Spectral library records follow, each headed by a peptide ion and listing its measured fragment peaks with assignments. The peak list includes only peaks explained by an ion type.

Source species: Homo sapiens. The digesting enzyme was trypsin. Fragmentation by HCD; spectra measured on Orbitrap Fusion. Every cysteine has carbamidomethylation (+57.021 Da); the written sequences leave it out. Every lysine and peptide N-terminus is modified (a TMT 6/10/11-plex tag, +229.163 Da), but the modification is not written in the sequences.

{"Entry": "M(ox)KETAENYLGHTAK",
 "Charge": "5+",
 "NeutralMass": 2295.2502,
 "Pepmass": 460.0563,
 "mzs": [136.08, 230.17, 334.21, 343.21, 367.73, 371.72, 376.27, 428.26, 447.31, 482.78, 518.30, 548.36, 582.81, 639.84, 640.34, 742.43],
 "intensities": [17, 18, 3, 4, 5, 3, 100, 4, 6, 5, 5, 9, 3, 2, 3, 3],
 "ann": ["immonium Y", "whole tag", "y4-H2O++", "y4++", "b2++", "y5++", "y1+", "y6++", "y2+", "b4++", "b5++", "y3+", "b6++", "b7++", "b7++ 13C", "y5+"]}
Confidence in the match: 0.99